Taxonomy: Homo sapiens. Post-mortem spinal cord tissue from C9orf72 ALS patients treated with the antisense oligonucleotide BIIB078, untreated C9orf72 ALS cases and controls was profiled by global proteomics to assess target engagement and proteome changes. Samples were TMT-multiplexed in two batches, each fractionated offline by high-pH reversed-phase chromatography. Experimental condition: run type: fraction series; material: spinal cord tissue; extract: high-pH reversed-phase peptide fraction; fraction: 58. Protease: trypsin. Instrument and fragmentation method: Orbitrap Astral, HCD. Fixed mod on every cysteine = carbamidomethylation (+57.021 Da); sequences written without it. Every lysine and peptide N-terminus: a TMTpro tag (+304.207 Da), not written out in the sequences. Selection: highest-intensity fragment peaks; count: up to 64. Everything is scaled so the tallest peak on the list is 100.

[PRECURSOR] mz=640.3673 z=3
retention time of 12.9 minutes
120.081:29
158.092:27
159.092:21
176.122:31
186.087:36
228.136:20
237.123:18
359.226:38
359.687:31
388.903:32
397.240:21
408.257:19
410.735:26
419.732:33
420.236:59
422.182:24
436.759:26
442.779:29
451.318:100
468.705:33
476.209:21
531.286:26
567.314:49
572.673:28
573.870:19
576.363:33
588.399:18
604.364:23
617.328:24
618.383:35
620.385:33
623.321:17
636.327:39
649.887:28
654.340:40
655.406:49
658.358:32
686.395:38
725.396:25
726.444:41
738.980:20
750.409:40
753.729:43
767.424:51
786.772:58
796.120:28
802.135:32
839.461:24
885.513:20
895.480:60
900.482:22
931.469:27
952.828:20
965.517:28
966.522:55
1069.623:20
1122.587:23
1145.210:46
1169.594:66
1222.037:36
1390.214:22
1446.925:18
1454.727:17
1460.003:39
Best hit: DFSLAGALNAGFK (99%)
Modified residues: only the fixed ones
Chemical formula: C76[13C]14H141N17[15N]4O24
Monoisotopic mass: 1918.0809 Da
Error: -0.5 ppm
Share of listed intensity explained: 25%
Species: Homo sapiens
Observed mass: 1918.080 Da
Order not fixed by the main ion series: F2-S3, A5-G6, L8-N9, G11-F12
Fragment matches: Imm-F 120.081, b1 420.236, y1 451.318, b3-H2O 636.327, b3 654.340, y3 655.406, y4 726.444, b4 767.424, b6 895.480, b7 966.522